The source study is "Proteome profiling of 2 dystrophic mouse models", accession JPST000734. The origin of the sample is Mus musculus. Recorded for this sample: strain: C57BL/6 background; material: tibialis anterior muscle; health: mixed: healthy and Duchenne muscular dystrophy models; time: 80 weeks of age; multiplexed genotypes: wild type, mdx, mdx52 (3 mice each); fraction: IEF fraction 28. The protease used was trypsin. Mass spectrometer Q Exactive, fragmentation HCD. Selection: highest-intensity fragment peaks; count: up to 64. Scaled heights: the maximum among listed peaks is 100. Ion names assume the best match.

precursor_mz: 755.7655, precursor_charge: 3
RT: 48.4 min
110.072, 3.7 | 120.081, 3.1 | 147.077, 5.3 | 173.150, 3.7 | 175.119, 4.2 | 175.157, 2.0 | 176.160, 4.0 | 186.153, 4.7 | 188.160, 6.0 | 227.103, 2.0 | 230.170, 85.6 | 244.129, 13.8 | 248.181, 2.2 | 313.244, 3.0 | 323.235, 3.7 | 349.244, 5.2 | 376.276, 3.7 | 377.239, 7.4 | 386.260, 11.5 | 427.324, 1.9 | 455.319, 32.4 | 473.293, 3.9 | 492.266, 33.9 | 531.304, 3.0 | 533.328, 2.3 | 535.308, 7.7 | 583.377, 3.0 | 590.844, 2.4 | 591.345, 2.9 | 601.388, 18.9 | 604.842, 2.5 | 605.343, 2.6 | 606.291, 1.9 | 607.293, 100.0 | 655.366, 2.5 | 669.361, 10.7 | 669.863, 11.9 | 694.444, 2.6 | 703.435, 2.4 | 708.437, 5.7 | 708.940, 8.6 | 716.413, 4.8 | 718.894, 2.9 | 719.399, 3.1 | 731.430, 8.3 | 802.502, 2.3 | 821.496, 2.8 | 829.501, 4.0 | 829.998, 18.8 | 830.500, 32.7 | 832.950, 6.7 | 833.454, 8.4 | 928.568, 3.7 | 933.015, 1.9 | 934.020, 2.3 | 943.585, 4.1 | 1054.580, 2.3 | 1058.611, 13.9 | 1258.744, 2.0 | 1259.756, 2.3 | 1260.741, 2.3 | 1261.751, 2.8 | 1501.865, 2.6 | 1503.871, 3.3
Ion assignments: 147.077: y1, 244.129: y2, 601.388: y3, 716.413: y4, 829.501: y5, 928.568: y6, 829.998: y10++, 377.239: b1, 492.266: b2, 607.293: b3, 531.304: b5++, 604.842: b6++, 669.361: b7++, 718.894: b8++, 832.950: b10++, 227.103: y2-NH3, 583.377: y3-H2O, 349.244: a1, 427.324: int. PK[+229.1629]-CO, 455.319: int. PK[+229.1629], 473.293: int. DK[+229.1629], 731.430: int. PK[+229.1629]FE, 830.500: int. PK[+229.1629]FEV, 943.585: int. PK[+229.1629]FEVI, 120.081: immonium F, 230.170: tag ion, 605.343: b6++ M+1, 669.863: b7++ M+1, 719.399: b8++ M+1, 833.454: b10++ M+1
Putative IDs:
  [+229.1629]-FDDPK[+229.1629]FEVIDK[+229.1629]PQ, very high
Modified residues: a TMT 6/10/11-plex tag on the N-terminus, a TMT 6/10/11-plex tag on K5 and a TMT 6/10/11-plex tag on K11; Elemental formula: C97[13C]12H168N19[15N]3O29; Precursor mass error: +3.8 ppm; Intensity explained: 77%; Bonds covered: 11 of 12; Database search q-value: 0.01; Source protein: ATP synthase peripheral stalk subunit F6, mitochondrial (Atp5pf, P97450); Species: Mus musculus; Observed mass: 2264.275 Da; Residues whose order the peaks leave open: P4-K5